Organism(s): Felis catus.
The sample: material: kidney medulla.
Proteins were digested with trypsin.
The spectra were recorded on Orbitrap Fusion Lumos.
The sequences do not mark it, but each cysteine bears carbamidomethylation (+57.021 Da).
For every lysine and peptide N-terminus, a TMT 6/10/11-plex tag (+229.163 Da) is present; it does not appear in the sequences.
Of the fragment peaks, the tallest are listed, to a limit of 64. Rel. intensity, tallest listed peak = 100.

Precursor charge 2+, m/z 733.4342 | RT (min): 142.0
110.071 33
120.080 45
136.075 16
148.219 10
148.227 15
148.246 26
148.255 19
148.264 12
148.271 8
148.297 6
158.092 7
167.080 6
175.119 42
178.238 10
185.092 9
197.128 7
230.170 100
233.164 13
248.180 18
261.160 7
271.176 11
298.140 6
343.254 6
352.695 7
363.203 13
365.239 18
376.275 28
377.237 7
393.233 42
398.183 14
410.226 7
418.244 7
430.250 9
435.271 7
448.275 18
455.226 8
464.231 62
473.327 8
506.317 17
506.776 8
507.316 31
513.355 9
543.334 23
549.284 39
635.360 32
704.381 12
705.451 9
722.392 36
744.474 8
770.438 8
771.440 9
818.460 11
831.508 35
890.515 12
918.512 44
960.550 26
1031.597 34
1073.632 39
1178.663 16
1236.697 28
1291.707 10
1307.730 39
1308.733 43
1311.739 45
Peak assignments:
- 175.12: y1
- 435.27: y3
- 744.47: y6
- 831.51: y7
- 960.55: y8
- 1073.63: y9
- 393.23: b1
- 506.32: b2
- 635.36: b3
- 722.39: b4
- 918.51: b6
- 1031.60: b7
- 1178.66: b8
- 158.09: y1-NH3
- 271.18: y2-NH3
- 418.24: y3-NH3
- 704.38: b4-H2O
- 365.24: a1
- 890.52: a6
- 120.08: imm. F
- 136.08: imm. Y
- 230.17: whole tag
Possible sequences:
- YIESPVLFLR, probability 99%
Formula: C68[13C]4H113N14[15N]O17
Intensity explained: 46%
Bonds covered: 8 of 9
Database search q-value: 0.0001
Species: Felis catus
Observed mass: 1464.854 Da
Stretches of unproven order: P5-V6